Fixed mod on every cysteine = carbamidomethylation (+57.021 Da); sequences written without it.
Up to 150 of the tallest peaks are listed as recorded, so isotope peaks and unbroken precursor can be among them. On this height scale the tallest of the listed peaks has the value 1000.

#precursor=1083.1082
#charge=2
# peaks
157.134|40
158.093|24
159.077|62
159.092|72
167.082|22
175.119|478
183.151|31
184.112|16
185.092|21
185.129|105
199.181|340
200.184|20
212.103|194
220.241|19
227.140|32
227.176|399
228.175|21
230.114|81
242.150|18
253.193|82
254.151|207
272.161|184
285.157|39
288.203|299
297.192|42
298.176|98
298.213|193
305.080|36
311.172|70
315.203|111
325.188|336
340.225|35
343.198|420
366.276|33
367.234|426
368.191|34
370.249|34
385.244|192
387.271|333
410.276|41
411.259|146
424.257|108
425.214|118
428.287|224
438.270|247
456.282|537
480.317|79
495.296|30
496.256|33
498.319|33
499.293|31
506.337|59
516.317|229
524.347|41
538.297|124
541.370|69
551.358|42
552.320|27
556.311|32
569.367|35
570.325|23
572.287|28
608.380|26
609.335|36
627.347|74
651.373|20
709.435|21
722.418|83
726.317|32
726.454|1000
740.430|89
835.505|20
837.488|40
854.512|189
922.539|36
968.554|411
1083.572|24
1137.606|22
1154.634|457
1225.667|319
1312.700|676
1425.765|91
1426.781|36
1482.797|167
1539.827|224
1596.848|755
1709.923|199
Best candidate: ILASALGGGLSAWNQPIEVIR
Assignment confidence: 99%
Mods: none; Share of listed intensity explained: 82%; Cleavages seen: 18 of 20; Source protein: Mitochondrial DNA replication protein YHM2 (SMACR_02400, A0A8S8ZH28); Position in protein: 221-241; Organism: Sordaria macrospora; Measured neutral mass: 2164.202 Da; Order not fixed by the main ion series: P16-I17
Fragment ions: 175.119 [y1]; 288.203 [y2]; 387.271 [y3]; 516.317 [y4]; 726.454 [y6]; 854.512 [y7]; 968.554 [y8]; 1154.634 [y9]; 1225.667 [y10]; 1312.700 [y11]; 1482.797 [y13]; 1539.827 [y14]; 1596.848 [y15]; 1709.923 [y16]; 227.176 [b2]; 298.213 [b3]; 385.244 [b4]; 456.282 [b5]; 569.367 [b6]; 740.430 [b9]; 158.093 [y1-NH3]; 370.249 [y3-NH3]; 499.293 [y4-NH3]; 837.488 [y7-NH3]; 1137.606 [y9-NH3]; 367.234 [b4-H2O]; 438.270 [b5-H2O]; 551.358 [b6-H2O]; 608.380 [b7-H2O]; 722.418 [b9-H2O]; 835.505 [b10-H2O]; 922.539 [b11-H2O]; 199.181 [a2]; 428.287 [a5]; 541.370 [a6]; 157.134 [LA-CO internal]; 159.077 [AS internal]; 185.129 [LA internal]; 212.103 [ASA-H2O internal]; 230.114 [ASA internal]; 242.150 [ALG internal]; 254.151 [LAS-H2O internal]; 272.161 [LAS internal]; 285.157 [LGGG internal]; 343.198 [LASA internal]; 159.092 [imm(W)]; 200.184 [a2 M+1]

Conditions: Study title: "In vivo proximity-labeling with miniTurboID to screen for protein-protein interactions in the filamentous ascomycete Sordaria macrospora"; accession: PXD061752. Source organism: Sordaria macrospora. Conditions of this sample: material: mycelium, biotin affinity-enriched proteins; medium: Biomalt maize medium. Proteins were subjected to digestion with trypsin. Instrument | Q Exactive HF. Note that fragments of known charge are reported as if singly charged.